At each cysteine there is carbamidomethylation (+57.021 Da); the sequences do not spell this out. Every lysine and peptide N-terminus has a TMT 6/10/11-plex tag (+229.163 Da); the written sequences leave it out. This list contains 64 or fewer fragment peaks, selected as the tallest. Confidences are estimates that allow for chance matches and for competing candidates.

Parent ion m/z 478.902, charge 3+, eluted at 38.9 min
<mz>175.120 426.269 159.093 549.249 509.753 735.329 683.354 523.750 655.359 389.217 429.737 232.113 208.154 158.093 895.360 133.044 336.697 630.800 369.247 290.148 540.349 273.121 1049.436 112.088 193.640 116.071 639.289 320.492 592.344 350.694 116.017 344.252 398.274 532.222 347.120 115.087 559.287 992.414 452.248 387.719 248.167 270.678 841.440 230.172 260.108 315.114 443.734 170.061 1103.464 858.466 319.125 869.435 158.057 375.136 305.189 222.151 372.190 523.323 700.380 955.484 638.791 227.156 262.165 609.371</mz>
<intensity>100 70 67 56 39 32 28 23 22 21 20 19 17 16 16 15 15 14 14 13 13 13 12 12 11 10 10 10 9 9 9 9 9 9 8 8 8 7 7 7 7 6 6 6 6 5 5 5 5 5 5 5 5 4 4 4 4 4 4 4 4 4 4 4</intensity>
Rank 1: RGPCWCVDR (prob. 99%)
Modified residues: only the fixed ones | Backbone bonds with an ion: 8 of 8 | Protein match: Insulin-like growth factor-binding protein 6 (IGFBP6, P24592) | Precursor neutral mass: 1433.684 Da | Order taken from the database: none
Annotation:
* 175.120 = y1+
* 426.269 = b2-NH3+
* 159.093 = immonium W
* 549.249 = y4+
* 735.329 = y5+
* 683.354 = b4-NH3+
* 523.750 = b6++
* 389.217 = y3+
* 232.113 = int(CV-CO)
* 158.093 = y1-NH3+
* 895.360 = y6+
* 133.044 = immonium C(cam)
* 630.800 = b8++
* 290.148 = y2+
* 540.349 = b3+
* 273.121 = y2-NH3+
* 1049.436 = y8+
* 112.088 = immonium R-NH3
* 193.640 = b1++
* 350.694 = b4++
* 532.222 = y4-NH3+
* 347.120 = int(CW)
* 992.414 = y7+
* 270.678 = b3++
* 230.172 = tag ion
* 260.108 = int(CV)
* 315.114 = int(GPC)
* 443.734 = b5++
* 319.125 = int(CW-CO)
* 869.435 = b5-NH3+
* 375.136 = int(CVD)
* 222.151 = b2++
* 372.190 = y3-NH3+
* 523.323 = b3-NH3+
* 700.380 = b4+
* 262.165 = b3-NH3++

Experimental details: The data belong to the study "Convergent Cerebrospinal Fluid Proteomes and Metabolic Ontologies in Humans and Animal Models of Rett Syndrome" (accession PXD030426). The study's record names Homo sapiens and Rattus norvegicus. Tissue lysed in 8 M urea Tris buffer with protease and phosphatase inhibitors, trypsin digested overnight, TMT labelled and pooled; analysed on Orbitrap Fusion Lumos. Peptides were generated by digestion with trypsin. MS2 spectra: HCD, acquired on Orbitrap Fusion Lumos.